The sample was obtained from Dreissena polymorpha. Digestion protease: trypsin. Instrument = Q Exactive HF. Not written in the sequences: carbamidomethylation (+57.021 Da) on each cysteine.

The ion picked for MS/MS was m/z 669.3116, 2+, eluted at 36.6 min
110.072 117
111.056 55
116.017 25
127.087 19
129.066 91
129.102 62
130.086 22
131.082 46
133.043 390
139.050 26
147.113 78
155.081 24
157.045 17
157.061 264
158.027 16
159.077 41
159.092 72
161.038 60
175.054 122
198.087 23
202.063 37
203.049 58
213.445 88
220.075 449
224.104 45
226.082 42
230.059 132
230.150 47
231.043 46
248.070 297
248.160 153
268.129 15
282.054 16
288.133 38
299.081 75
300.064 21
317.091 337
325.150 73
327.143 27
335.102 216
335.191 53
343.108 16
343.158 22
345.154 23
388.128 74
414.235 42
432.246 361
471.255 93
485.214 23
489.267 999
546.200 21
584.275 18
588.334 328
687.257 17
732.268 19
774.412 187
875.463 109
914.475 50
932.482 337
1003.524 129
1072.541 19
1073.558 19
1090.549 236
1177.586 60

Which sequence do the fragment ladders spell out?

The precursor is at m/z 669.3116, its charge is 2+, and its neutral mass is 1336.609 Da.

Starting from water plus a proton (19.018), the y series reads from the C-terminus:
y1 147.113: +128.095 = K
y2 248.160: +101.047 = T
y3 335.191: +87.031 = S
y4 432.246: +97.055 = P
y5 489.267: +57.021 = G
y6 588.334: +99.067 = V
y7 774.412: +186.078 = W
y8 875.463: +101.051 = T
y9 932.482: +57.019 = G
y10 1003.524: +71.042 = A
y11 1090.549: +87.025 = S
y12 1177.586: +87.037 = S
Between the last y ion and the whole peptide (MH+): 160.03 = C(+57.02)

From a start of one proton (1.007), the b ions read from the N-terminal end:
b2 248.070: +247.063 = a gap that could be C(+57.02) + S
b3 335.102: +87.032 = S

The peptide matched here is CSSAGTWVGPSTK; its mass is calculated as 1336.608 Da.

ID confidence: confident, 99%
Fragment annotation: internal GP-CO 127.087 | internal AG 129.066 | y1-H2O 129.102 | y1-NH3 130.086 | internal SA-CO 131.082 | a1 133.043 | y1 147.113 | internal GP 155.081 | internal SA 159.077 | Imm-W 159.092 | a2 220.075 | b2-H2O 230.059 | y2-H2O 230.150 | b2 248.070 | y2 248.160 | internal TW 288.133 | b3-H2O 317.091 | internal GTW-H2O 327.143 | b3 335.102 | y3 335.191 | internal GPST 343.158 | internal GTW 345.154 | b4-H2O 388.128 | y4-H2O 414.235 | y4 432.246 | y5-H2O 471.255 | y5 489.267 | b6-H2O 546.200 | y6 588.334 | y7 774.412 | y8 875.463 | y9-H2O 914.475 | y9 932.482 | y10 1003.524 | y11-H2O 1072.541 | y11 1090.549 | y12 1177.586